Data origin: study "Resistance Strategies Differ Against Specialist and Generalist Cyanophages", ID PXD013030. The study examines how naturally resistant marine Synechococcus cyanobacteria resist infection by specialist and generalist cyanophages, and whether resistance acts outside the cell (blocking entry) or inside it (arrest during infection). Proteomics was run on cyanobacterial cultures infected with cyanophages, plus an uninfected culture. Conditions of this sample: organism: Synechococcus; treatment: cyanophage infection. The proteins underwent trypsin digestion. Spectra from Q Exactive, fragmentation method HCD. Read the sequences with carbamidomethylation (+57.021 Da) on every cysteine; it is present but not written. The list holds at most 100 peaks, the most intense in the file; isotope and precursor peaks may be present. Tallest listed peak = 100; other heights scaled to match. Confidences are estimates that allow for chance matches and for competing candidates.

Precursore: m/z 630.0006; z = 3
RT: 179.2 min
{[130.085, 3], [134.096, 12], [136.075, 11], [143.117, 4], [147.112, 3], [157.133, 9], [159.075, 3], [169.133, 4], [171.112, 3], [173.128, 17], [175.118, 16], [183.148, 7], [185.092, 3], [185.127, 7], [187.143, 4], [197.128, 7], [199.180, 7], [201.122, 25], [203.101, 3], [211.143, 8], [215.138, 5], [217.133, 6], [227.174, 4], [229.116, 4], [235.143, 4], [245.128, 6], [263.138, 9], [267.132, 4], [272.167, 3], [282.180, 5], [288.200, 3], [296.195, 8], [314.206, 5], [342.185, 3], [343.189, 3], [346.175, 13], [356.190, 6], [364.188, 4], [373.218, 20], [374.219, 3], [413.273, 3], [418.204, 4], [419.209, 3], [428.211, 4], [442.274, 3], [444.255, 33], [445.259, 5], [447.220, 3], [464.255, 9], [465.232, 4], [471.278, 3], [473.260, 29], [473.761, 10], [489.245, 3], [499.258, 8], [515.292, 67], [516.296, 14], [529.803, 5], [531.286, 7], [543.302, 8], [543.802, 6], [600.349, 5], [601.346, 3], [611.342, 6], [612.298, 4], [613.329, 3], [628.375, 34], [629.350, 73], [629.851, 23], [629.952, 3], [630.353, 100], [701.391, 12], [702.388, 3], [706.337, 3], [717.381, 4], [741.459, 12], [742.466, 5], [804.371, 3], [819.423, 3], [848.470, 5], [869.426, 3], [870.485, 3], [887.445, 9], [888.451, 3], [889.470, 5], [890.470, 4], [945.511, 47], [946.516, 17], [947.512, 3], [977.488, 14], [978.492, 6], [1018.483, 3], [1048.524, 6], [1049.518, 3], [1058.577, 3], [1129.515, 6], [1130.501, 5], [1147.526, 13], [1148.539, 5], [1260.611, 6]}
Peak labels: y1 +R 175.118; y3 +PT 373.218; y4 +A 444.255; y5 +A 515.292; y7 +LL 741.459; b2 +LT 215.138; b3 +V 314.206; b4 +V 413.273; b9 887.445; b10 +M 1018.483; b11 +E 1147.526; b12 +L 1260.611; y3-NH3 356.190; b2-H2O 197.128; b3-H2O 296.195; b6-NH3 611.342; b9-H2O 869.426; b11-H2O 1129.515; b11-NH3 1130.501; a2 187.143; y3 13C 374.219; y4 13C 445.259; y5 13C 516.296; y7 13C 742.466; b9 13C 888.451; b11 13C 1148.539
ID: LTVVNTGSDMELLAAPTR (confidence 99%)
PTMs: none
Elemental formula: C80H138N22O28S
Calculated monoisotopic mass: 1886.9772 Da
Mass error: +1.5 ppm
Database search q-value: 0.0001
Precursor neutral mass: 1886.980 Da